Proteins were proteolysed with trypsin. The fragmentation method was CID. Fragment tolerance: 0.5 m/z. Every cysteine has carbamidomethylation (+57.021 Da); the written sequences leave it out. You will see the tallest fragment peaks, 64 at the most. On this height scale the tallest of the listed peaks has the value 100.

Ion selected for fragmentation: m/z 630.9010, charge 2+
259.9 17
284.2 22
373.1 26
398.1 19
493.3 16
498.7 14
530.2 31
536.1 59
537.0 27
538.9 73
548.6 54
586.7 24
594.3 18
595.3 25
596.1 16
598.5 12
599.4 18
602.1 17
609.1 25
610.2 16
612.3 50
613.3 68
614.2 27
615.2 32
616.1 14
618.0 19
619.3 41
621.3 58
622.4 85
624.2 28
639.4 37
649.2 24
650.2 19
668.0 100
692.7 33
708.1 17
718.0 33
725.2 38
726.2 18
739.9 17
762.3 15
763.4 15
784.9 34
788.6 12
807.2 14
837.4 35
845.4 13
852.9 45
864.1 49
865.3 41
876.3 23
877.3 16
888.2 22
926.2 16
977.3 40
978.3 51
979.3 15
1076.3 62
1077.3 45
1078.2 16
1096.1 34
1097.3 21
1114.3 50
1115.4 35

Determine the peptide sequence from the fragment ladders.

With a charge of 2+, the precursor at m/z 630.9010 amounts to 1259.787 Da as a neutral molecule.

The y ladder begins at 19.018 (water plus a proton) and is read from the C-terminus:
y2 259.9: +240.9 = a gap that fits K/Q + L/I (order open)
y3 373.1: +113.2 = L/I
y4 536.1: +163.0 = Y
y5 649.2: +113.1 = L/I
y6 762.3: +113.1 = L/I
y7 876.3: +114.0 = N
y8 977.3: +101.0 = T
y9 1076.3: +99.0 = V
From the end of the y ladder to the whole peptide (MH+): 184.5 = a gap that fits A + L/I, or P + S (order open)

Beginning at a proton (1.007), read the b ions from the N-terminus:
b 284.2: +283.2 = a gap that fits P + W (order open)
b 612.3: +328.1 = an unassigned stretch
b 725.2: +112.9 = L/I
b 888.2: +163.0 = Y
b 1114.3: +226.1 = a gap that fits E + P, or L/I + L/I (order open)
MH+ less water exceeds the last b ion by 128.5, corresponding to K/Q

From b 1114.3, y 259.9 and the neutral mass: 112.4 = L/I

What the steps support is [184.5]VTNLLYLL(K/Q); they leave the rest open. L = Leu or Ile.

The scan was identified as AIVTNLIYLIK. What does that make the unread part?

- AI: calculated 184.121, observed 184.5
Whole peptide: calculated 1259.785 Da, measured 1259.787.

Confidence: 0.99
Fragment assignments: 259.9 -> y2; 373.1 -> y3; 536.1 -> y4; 649.2 -> y5; 762.3 -> y6; 876.3 -> y7; 977.3 -> y8; 1076.3 -> y9; 538.9 -> y9++; 284.2 -> b3; 612.3 -> b6; 725.2 -> b7; 888.2 -> b8; 1114.3 -> b10; 708.1 -> b7-NH3; 595.3 -> y10++ or b6-NH3; 537.0 -> y4 M+1; 726.2 -> b7 M+1; 877.3 -> y7 M+1; 1077.3 -> y9 M+1; 1115.4 -> b10 M+1